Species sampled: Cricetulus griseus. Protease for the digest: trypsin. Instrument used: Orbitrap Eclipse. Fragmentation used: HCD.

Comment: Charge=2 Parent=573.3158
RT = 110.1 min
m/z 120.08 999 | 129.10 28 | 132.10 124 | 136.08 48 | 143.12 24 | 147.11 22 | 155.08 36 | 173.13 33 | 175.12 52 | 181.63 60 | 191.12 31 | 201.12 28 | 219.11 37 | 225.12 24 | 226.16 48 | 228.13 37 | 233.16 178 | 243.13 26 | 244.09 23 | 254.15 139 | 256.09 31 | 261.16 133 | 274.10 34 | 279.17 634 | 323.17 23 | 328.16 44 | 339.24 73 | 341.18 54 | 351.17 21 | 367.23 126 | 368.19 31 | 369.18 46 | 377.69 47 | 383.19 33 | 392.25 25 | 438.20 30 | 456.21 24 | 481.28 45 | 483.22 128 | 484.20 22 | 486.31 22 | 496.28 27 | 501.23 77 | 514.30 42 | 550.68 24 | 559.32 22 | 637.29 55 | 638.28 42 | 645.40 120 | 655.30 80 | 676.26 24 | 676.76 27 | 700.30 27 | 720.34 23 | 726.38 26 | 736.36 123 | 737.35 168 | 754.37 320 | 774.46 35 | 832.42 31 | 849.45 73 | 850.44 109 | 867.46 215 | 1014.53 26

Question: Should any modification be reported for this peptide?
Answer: The answer is no.

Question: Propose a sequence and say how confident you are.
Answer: EGSLNPGVIFL - very strong

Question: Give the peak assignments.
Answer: y1+ (132.10), y2+ (279.17), y3+ (392.25), y6+ (645.40), b3+ (274.10), b5+ (501.23), b7+ (655.30), b8+ (754.37), b9+ (867.46), b10+ (1014.53), y2-H2O+ (261.16), b3-H2O+ (256.09), b4-H2O+ (369.18), b5-H2O+ (483.22), b5-NH3+ (484.20), b7-H2O+ (637.29), b7-NH3+ (638.28), b8-H2O+ (736.36), b8-NH3+ (737.35), b9-H2O+ (849.45), b9-NH3+ (850.44), a8+ (726.38), int(PG) (155.08), int(SL-CO) (173.13), int(SL) (201.12), int(LN) (228.13), int(PGV) (254.15), int(PGVI) (367.23), int(NPGV) (368.19), int(PGVIF) (514.30), immonium F (120.08)

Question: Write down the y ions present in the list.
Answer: y1, y2, y3 and y6.